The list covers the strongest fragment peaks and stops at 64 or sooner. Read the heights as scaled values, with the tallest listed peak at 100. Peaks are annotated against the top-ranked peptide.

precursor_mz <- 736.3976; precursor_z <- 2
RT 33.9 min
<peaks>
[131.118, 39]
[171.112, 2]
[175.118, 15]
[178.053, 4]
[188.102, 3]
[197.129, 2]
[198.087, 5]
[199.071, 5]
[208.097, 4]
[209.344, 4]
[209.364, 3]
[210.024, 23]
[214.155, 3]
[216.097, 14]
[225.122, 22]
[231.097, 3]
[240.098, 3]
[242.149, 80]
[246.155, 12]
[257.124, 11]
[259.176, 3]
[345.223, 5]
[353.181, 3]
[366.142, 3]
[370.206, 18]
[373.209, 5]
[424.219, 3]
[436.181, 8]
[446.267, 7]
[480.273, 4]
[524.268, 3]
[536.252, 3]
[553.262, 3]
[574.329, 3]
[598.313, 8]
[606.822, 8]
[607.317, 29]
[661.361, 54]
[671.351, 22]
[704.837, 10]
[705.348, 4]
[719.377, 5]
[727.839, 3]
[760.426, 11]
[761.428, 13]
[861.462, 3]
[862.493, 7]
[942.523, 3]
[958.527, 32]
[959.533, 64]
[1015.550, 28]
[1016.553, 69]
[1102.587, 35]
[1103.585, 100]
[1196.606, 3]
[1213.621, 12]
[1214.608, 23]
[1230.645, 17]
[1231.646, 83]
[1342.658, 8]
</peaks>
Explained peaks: 175.118 is y1 +R, 246.155 is y2 +A, 345.223 is y3 +V, 446.267 is y4 +T, 574.329 is y5 +Q, 661.361 is y6 +S, 760.426 is y7 +V, 861.462 is y8 +T, 958.527 is y9 +P, 1015.550 is y10 +G, 1102.587 is y11 +S, 1230.645 is y12 +Q, 242.149 is b2 +LQ, 370.206 is b3 +Q, 1213.621 is y12-NH3, 606.822 is y12-H2O(2+), 607.317 is y12-NH3(2+), 225.122 is b2-NH3, 353.181 is b3-NH3, 214.155 is a2, 171.112 is int(VA), 188.102 is int(QS-CO), 198.087 is int(QS-H2O), 216.097 is int(QS), 257.124 is int(QQ)
Interpretation: LQQSGPTVSQTVAR
Probability correct: 0.99
Not ruled out: none close
Elemental formula: C61H106N20O22
Monoisotopic mass: 1470.7791 Da
Mass error: +1.1 ppm
Share of listed intensity explained: 44%
Backbone bonds with an ion: 12 of 13
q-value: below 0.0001
Protein: Mn-dependent transcriptional regulator (RAM_12290, A0A9R0U7T5)
Observed mass: 1470.781 Da

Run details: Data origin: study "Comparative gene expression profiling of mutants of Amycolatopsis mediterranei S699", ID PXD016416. Sample from Amycolatopsis mediterranei S699. The sample: material: cells. Digestion: trypsin. These spectra were measured on Q Exactive.